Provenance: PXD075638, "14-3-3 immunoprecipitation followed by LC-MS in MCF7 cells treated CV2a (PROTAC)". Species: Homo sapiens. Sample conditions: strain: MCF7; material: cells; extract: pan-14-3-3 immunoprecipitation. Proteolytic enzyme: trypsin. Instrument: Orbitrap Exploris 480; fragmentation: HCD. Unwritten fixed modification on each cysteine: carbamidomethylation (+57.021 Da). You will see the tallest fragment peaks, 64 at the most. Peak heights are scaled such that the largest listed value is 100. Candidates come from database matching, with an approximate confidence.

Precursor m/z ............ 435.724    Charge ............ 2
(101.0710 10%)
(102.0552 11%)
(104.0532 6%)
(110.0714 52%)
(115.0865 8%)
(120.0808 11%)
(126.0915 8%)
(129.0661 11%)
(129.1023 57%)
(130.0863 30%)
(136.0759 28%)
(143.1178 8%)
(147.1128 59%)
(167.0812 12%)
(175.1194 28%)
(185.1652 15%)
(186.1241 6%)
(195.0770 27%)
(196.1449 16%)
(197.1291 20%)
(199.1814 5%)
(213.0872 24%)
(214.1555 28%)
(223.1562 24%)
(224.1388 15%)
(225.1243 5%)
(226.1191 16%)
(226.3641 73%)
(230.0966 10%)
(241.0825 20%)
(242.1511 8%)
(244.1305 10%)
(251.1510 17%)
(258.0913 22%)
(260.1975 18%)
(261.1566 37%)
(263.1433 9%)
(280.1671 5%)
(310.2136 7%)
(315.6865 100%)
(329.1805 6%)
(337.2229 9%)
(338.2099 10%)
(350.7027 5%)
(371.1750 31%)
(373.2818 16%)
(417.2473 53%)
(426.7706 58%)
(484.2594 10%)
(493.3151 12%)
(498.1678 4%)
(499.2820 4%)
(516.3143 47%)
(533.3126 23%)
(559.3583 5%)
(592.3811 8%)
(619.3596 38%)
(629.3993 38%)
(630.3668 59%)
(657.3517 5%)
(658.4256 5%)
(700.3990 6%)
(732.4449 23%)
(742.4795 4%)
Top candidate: EE(-18.01)PCLLK
Posterior probability: 45%
Alternatives: E(-18.01)EPCLLK [45%]
The doubt is over which residue is modified.
Neutral mass: 869.433 Da
Ions assigned (first sequence): a1+ 102.0552, y1-H2O+ 129.1023, y1-NH3+ 130.0863, y1+ 147.1128, a2+ 213.0872, b2+ 241.0825, y2+ 260.1975, y5++ 315.6865, internal-PCL 371.1750, y3+ 373.2818, internal-PCLL 484.2594, b4+ 498.1678, y4+ 533.3126, y5+ 630.3668